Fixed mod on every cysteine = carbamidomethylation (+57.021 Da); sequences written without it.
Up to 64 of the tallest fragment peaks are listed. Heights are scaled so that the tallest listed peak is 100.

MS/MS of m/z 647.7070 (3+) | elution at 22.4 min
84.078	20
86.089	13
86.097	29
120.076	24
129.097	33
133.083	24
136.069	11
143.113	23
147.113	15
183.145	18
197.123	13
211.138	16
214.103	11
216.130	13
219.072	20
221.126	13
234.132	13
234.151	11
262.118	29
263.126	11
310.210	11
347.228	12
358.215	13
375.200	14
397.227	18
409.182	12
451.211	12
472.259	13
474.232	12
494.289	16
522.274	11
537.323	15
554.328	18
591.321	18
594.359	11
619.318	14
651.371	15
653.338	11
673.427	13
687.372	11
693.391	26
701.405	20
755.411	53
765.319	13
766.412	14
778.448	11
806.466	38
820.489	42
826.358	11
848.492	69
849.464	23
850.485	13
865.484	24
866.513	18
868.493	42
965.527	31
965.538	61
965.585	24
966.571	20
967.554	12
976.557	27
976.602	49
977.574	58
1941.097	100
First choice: GLLNRFFKPLFNFISK - 99%
Calculated monoisotopic mass: 1940.1036 Da
Observed mass: 1940.099 Da
Assignments: 86.097 Imm-L/I, 147.113 y_1, 216.130 y_2-H2O, 347.228 y_3, 358.215 int PLF, 375.200 int LFN, 494.289 y_4, 522.274 int LFNF, 537.323 b_9²⁺, 591.321 y_5-NH3, 701.405 b_6, 755.411 y_6, 848.492 b_7, 850.485 y_7-H2O, 868.493 y_7, 965.538 y_8, 976.557 b_8, 1941.097 prec

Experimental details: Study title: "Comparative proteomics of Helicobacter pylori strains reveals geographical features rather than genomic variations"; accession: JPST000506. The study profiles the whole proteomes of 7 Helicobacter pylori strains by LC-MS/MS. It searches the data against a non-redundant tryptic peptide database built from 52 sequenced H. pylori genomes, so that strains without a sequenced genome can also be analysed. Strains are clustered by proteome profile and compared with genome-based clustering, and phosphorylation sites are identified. Conditions of this sample: organism: Helicobacter pylori. Digestion: trypsin.